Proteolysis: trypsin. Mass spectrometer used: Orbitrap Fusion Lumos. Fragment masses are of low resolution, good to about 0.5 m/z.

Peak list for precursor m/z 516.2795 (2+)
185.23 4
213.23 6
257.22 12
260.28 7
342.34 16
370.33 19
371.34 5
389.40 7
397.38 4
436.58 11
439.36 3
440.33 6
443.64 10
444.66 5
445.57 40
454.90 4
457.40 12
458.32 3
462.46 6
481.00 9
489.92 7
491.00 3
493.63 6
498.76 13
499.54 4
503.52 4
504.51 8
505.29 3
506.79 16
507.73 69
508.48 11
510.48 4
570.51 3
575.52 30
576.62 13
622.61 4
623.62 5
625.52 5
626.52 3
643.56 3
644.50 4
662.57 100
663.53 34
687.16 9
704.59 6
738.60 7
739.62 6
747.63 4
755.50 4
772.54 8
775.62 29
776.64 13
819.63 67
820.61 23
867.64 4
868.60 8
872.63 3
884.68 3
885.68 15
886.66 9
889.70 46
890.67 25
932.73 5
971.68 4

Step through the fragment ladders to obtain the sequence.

Precursor at m/z 516.2795 and 2+, hence neutral mass 1030.544 Da.

y ions in order from the C-terminus, measured from water plus a proton (19.018):
y2 260.28: +241.26 = a gap that may be K/Q + L/I (this step gives no order)
y3 389.40: +129.12 = E
y4 575.52: +186.12 = W
y5 662.57: +87.05 = S
y6 775.62: +113.05 = L/I
y7 889.70: +114.08 = N
What remains between the final y ion and the whole peptide (MH+)? 141.85 = a mass that would fit A + A

b series read N-terminus first; origin at a proton (1.007):
b(n) 257.22: +256.21 = a mass that would fit K/Q + K/Q
b(n) 370.33: +113.11 = L/I
b(n) 457.40: +87.07 = S
b(n) 643.56: +186.16 = W
b(n) 772.54: +128.98 = E
b(n) 885.68: +113.14 = L/I
The last b ion falls 127.86 short of MH+ minus water, which corresponds to K/Q

These singly charged ions give only part of the sequence: [141.85 Da]NLSWEL(K/Q). L stands for leucine or isoleucine, which have the same mass.

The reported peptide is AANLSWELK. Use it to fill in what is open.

141.85 = AA (calculated 142.074)
Whole peptide: calculated 1030.545 Da, measured 1030.544.

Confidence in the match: 0.99
Annotated peaks: b3 at 257.22, y2 at 260.28, a4 at 342.34, b4 at 370.33, y3 at 389.40, y7-H2O++ at 436.58, b5-H2O at 439.36, b5-NH3 at 440.33, y7++ at 445.57, b5 at 457.40, b5 isotope at 458.32, y8++ at 481.00, precursor-H2O++ at 507.73, y4 at 575.52, y4 isotope at 576.62, b6-H2O at 625.52, b6 at 643.56, y5-H2O at 644.50, y5 at 662.57, y5 isotope at 663.53, b7-NH3 at 755.50, b7 at 772.54, y6 at 775.62, y6 isotope at 776.64, b8-H2O at 867.64, b8-NH3 at 868.60, y7-NH3 at 872.63, b8 at 885.68, b8 isotope at 886.66, y7 at 889.70, y7 isotope at 890.67